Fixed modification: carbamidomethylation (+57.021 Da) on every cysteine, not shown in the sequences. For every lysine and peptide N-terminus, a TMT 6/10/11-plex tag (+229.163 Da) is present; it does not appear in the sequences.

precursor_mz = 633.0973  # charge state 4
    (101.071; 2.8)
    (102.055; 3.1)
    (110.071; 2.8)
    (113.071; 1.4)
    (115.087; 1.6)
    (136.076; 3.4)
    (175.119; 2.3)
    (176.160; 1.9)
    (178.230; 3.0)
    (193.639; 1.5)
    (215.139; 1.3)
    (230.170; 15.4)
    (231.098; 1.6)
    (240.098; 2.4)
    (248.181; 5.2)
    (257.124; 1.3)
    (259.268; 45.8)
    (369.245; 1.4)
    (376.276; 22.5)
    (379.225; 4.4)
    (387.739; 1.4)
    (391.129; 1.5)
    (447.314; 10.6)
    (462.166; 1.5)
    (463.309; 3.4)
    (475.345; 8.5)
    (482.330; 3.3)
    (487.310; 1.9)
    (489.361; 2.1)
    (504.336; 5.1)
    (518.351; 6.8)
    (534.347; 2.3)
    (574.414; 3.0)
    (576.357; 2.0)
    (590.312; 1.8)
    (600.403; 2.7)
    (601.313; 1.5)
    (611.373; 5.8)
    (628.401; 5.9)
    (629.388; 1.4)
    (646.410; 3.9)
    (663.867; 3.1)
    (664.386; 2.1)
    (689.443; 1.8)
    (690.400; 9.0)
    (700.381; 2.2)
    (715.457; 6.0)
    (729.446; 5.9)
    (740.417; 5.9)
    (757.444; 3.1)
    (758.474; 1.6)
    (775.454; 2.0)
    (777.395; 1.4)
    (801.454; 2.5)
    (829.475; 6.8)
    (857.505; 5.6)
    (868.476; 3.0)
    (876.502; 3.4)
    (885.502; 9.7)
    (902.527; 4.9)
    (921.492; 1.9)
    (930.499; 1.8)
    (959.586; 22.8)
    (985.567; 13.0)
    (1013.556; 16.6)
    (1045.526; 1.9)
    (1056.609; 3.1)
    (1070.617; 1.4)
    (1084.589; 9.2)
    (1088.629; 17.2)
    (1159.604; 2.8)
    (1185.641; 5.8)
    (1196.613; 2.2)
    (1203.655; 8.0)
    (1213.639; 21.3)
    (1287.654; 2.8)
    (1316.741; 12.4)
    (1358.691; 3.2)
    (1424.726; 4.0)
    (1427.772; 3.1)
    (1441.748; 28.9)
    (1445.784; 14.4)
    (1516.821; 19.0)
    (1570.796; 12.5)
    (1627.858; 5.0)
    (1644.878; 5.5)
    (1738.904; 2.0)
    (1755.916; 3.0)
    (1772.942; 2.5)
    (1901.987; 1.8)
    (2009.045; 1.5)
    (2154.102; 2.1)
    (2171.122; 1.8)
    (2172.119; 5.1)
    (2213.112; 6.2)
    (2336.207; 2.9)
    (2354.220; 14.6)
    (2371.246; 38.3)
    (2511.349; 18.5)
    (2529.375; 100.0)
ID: RIEEQQAELDEIRGEQK, very high
Modified residues: only the fixed ones | Molecular formula: C101[13C]8H183N29[15N]2O37 | Monoisotopic mass: 2528.3600 Da | Precursor mass error: +0.0 ppm | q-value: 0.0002 | Source protein: Peptide chain release factor 2 (prfB, P28367) | Measured neutral mass: 2528.360 Da | Order taken from the database: I2-E3, I12-R13, G14-E15
Peak assignments:
ion	m/z
y1	376.276
y2	504.336
y4	690.400
y6	959.586
y7	1088.629
y8	1203.655
y9	1316.741
y10	1445.784
y11	1516.821
y12	1644.878
y13	1772.942
y14	1901.987
b1++	193.639
b3	628.401
b4	757.444
b4++	379.225
b5	885.502
b6	1013.556
b7	1084.589
b8	1213.639
b9++	663.867
b10	1441.748
b11	1570.796
b16	2154.102
y2-NH3	487.310
y5-NH3	829.475
y7-H2O	1070.617
y8-H2O	1185.641
y10-H2O	1427.772
y12-NH3	1627.858
y13-NH3	1755.916
b2-NH3	482.330
b3-NH3	611.373
b4-NH3	740.417
b5-NH3	868.476
b8-NH3	1196.613
b10-NH3	1424.726
b11-NH3++	777.395
a3	600.403
a4	729.446
a5	857.505
a6	985.567
a7	1056.609
p	2529.375
int QQ	257.124
imm Q	101.071
imm E	102.055
intact tag	230.170

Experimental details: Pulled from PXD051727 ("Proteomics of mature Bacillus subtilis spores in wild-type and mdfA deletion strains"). Material from Bacillus subtilis PY79 was analysed. Digestion of the proteins employed trypsin. Analysis was carried out on Orbitrap Fusion.